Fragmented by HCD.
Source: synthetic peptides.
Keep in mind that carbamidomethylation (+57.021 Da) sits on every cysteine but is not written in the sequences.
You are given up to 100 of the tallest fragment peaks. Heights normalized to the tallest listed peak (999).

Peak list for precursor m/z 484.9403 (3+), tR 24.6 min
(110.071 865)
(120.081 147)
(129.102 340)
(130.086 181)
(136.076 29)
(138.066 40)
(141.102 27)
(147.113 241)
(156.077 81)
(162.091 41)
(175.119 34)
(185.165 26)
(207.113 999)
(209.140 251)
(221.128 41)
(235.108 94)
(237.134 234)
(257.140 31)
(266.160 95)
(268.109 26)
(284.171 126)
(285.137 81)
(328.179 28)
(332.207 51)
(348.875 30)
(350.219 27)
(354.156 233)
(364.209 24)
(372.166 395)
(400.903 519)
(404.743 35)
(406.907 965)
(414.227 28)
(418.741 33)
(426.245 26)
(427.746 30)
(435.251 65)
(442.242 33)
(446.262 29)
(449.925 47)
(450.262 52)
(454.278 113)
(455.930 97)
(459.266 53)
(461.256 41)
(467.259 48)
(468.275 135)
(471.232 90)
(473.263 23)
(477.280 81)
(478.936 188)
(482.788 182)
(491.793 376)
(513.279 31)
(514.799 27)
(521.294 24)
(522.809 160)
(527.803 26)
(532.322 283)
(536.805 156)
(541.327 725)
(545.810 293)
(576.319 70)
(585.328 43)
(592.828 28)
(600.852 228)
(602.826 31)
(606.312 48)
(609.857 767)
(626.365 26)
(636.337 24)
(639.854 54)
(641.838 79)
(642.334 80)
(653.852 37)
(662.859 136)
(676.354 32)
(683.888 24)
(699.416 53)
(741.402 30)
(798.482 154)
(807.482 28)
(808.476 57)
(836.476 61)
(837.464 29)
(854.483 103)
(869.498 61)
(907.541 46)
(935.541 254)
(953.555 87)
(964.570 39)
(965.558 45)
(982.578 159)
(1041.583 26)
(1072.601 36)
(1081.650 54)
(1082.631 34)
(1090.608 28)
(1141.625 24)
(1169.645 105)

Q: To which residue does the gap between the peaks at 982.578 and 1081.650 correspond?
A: The gap equals 99.072 and corresponds to valine (V), which has a residue mass of 99.068.

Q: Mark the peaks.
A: 207.113 [a2], 406.907 [y10 3+], 110.071 [imm H], 609.857 [y10 2+], 541.327 [y9 2+], 372.166 [b3], 491.793 [y8 2+], 129.102 [y1-H2O], 532.322 [y9-H2O 2+], 209.140 [int HV-CO], 147.113 [y1], 237.134 [int HV], 354.156 [b3-H2O], 600.852 [y10-H2O 2+], 478.936 [precursor-H2O 3+], 482.788 [y8-H2O 2+], 130.086 [y1-NH3], 982.578 [y8], 120.081 [imm F], 284.171 [y2], 1169.645 [b10], 455.930 [y11 3+], 266.160 [y2-H2O], 235.108 [b2], 471.232 [b4], 285.137 [int FH], 576.319 [b10-H2O 2+], 435.251 [y7 2+], 869.498 [y7], 1081.650 [y9], 965.558 [y8-NH3], 585.328 [b10 2+], 964.570 [y8-H2O], 653.852 [b11 2+], 513.279 [y4], 257.140 [y4 2+], 414.227 [b7 2+], 350.219 [int HVL], 426.245 [y7-H2O 2+], 626.365 [y5], 1041.583 [b9], 521.294 [b9 2+]

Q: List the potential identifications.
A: SFHVLSRLTQHK (99%)